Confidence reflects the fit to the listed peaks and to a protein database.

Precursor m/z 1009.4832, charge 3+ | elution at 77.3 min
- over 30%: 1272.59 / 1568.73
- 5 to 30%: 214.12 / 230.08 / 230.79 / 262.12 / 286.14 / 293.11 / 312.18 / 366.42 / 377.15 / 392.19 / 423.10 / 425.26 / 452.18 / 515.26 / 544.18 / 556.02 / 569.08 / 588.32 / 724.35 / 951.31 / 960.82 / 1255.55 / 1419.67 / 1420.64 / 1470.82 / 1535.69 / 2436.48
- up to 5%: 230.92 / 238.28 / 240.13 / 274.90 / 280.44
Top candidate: GLDIDNIEYVVNFDFPNQTEDYIHR (90%)
Modifications: none
Calculated monoisotopic mass: 3025.4094 Da
Precursor error: +6.1 ppm
Bonds covered: 6 of 24
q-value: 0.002
Fragment matches: 214.12 [internal VN]; 230.08 [internal DN]; 262.12 [internal NF]; 286.14 [b3]; 293.11 [internal EY]; 312.18 [y2]; 377.15 [internal NFD]; 425.26 [y3]; 588.32 [y4]; 724.35 [b7-NH3]; 1272.59 [y10]; 1419.67 [y11]

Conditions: Biological source: Schistosoma mansoni. Experimental condition: material: esophageal fragment; time: adult, 45 days after mouse infection. The proteins had been digested by trypsin.